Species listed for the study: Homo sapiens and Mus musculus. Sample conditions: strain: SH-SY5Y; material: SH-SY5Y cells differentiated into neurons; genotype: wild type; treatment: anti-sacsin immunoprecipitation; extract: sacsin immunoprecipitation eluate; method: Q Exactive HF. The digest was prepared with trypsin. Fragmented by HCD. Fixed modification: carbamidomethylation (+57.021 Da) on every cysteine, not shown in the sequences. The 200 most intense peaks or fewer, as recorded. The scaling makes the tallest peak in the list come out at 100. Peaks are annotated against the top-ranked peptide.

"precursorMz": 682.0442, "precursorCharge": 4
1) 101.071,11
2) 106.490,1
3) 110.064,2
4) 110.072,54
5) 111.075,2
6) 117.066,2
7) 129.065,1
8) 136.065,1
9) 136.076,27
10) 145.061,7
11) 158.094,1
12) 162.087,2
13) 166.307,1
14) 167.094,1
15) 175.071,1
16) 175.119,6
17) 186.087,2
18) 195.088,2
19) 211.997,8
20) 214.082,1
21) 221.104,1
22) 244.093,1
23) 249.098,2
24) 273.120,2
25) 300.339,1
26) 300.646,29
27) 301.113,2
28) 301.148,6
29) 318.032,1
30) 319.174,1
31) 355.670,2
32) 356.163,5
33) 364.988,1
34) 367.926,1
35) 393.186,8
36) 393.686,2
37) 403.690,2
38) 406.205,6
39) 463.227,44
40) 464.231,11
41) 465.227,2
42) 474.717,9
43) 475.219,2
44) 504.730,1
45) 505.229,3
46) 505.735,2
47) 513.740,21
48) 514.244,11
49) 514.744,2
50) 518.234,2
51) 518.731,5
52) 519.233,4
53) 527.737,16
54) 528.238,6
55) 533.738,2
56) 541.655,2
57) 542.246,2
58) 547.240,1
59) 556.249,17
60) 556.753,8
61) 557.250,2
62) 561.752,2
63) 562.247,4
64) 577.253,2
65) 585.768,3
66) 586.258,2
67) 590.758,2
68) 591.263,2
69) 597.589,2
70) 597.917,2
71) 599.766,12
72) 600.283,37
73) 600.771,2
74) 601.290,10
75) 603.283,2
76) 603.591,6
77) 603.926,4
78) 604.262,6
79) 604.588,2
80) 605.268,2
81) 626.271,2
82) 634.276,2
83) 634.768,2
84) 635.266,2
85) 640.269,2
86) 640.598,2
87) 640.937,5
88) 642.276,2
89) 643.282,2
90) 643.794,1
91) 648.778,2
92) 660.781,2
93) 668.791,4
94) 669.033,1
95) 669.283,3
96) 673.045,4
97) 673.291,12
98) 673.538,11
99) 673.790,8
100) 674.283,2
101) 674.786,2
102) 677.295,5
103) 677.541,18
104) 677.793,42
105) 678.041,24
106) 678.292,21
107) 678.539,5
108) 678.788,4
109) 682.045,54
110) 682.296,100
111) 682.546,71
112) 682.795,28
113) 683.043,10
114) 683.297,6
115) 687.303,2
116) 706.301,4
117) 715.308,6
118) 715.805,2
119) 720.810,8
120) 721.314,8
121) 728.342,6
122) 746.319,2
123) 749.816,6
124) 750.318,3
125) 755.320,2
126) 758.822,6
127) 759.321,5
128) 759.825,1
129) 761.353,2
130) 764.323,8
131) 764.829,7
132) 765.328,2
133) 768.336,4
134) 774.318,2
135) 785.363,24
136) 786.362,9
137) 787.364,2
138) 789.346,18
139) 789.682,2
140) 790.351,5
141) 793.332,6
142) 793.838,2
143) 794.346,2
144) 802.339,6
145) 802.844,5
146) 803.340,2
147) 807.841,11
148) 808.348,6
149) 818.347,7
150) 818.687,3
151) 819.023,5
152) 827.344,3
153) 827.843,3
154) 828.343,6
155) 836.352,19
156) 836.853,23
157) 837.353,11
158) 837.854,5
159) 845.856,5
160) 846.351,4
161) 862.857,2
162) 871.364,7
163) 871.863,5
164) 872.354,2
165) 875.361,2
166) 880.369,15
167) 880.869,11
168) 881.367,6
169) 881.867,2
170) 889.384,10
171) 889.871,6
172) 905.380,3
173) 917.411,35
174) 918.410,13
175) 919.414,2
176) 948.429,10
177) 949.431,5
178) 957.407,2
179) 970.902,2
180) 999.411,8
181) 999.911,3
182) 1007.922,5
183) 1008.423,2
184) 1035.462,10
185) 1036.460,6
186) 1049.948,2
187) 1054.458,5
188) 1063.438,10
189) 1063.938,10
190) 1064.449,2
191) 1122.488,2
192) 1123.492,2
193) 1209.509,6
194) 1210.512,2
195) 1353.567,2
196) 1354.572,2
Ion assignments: 101.071 is Q immonium; 110.072 is H immonium; 111.075 is H immonium+i; 117.066 is a2; 136.076 is Y immonium; 145.061 is b2; 158.094 is y1-NH3; 167.094 is internal HG-CO; 175.071 is internal SS; 175.119 is y1; 186.087 is internal GQ; 195.088 is internal HG; 273.120 is b3; 300.646 is y6^2; 301.148 is y6^2+i; 319.174 is y3; 355.670 is y7-H2O^2; 356.163 is y7-NH3^2; 393.186 is y8^2; 393.686 is y8^2+i; 406.205 is y4; 463.227 is y5; 464.231 is y5+i; 474.717 is y9^2; 475.219 is y9^2+i; 518.234 is y10^2; 518.731 is b10-H2O^2; 519.233 is b10-H2O^2+i; 527.737 is b10^2; 528.238 is b10^2+i; 547.240 is b11-H2O^2; 556.249 is b11^2; 556.753 is b11^2+i; 557.250 is b11^2+2i; 561.752 is y11^2; 586.258 is b6-NH3; 590.758 is b12-H2O^2; 591.263 is b12-H2O^2+i; 599.766 is b12^2; 600.283 is y6; 601.290 is y6+i; 603.283 is b6; 603.591 is y19^3; 603.926 is y19^3+i; 604.262 is y19^3+2i; 634.276 is b13-H2O^2; 634.768 is b13-NH3^2; 635.266 is b13-NH3^2+i; 640.269 is y13-NH3^2; 643.282 is b13^2; 648.778 is y13^2; 677.295 is y14^2; 677.541 is p-H2O^4; 677.793 is p-NH3^4; 678.041 is p-NH3^4+i; 678.292 is p-NH3^4+2i; 678.539 is p-NH3^4+3i; 682.045 is p^4; 682.296 is p^4+i; 682.546 is p^4+2i; 682.795 is p^4+3i; 706.301 is b15-H2O^2; 715.308 is b15^2; 715.805 is b15^2+i; 720.810 is y15^2; 721.314 is y15^2+i; 728.342 is y7; 749.816 is b16-H2O^2; 750.318 is b16-H2O^2+i; 755.320 is y16-H2O^2; 758.822 is b16^2; 759.321 is b16^2+i; 759.825 is b16^2+2i; 761.353 is a8; 764.323 is y16^2; 764.829 is y16^2+i; 765.328 is y16^2+2i; 768.336 is y8-NH3; 785.363 is y8; 786.362 is y8+i; 787.364 is y8+2i; 789.346 is b8; 790.351 is b8+i; 793.332 is b17-H2O^2; 793.838 is b17-H2O^2+i; 794.346 is b17-H2O^2+2i; 802.339 is b17^2; 802.844 is b17^2+i; 803.340 is b17^2+2i; 807.841 is y17^2; 808.348 is y17^2+i; 818.347 is y25^3; 818.687 is y25^3+i; 819.023 is y25^3+2i; 827.344 is y18-H2O^2; 827.843 is y18-H2O^2+i; 836.352 is y18^2; 836.853 is b18-H2O^2; 837.353 is b18-H2O^2+i; 837.854 is b18-H2O^2+2i; 845.856 is b18^2; 846.351 is b18^2+i; 880.369 is b19-H2O^2; 880.869 is b19-H2O^2+i; 881.367 is b19-H2O^2+2i; 881.867 is b19-H2O^2+3i; 917.411 is b9; 918.410 is b9+i; 919.414 is b9+2i; 948.429 is y9; 949.431 is y9+i; 970.902 is b20^2; 999.411 is b21^2; 999.911 is b21^2+i; 1035.462 is y10; 1036.460 is y10+i; 1054.458 is b10; 1063.438 is b22^2; 1063.938 is b22^2+i; 1064.449 is b22^2+2i; 1122.488 is y11; 1123.492 is y11+i; 1353.567 is y14; 1354.572 is b14-H2O
Shortlist:
* SGQSSRGEQHGSSSGSSSSYGQHGSGSR: 99%
Chemical formula: C103H161N41O47 | Precursor error: +0.3 ppm | Intensity explained: 83% | Protein's organism: Homo sapiens | Measured neutral mass: 2724.148 Da | Residues the ladder does not order: S1-G2, S4-R6, G7-E8, G26-S27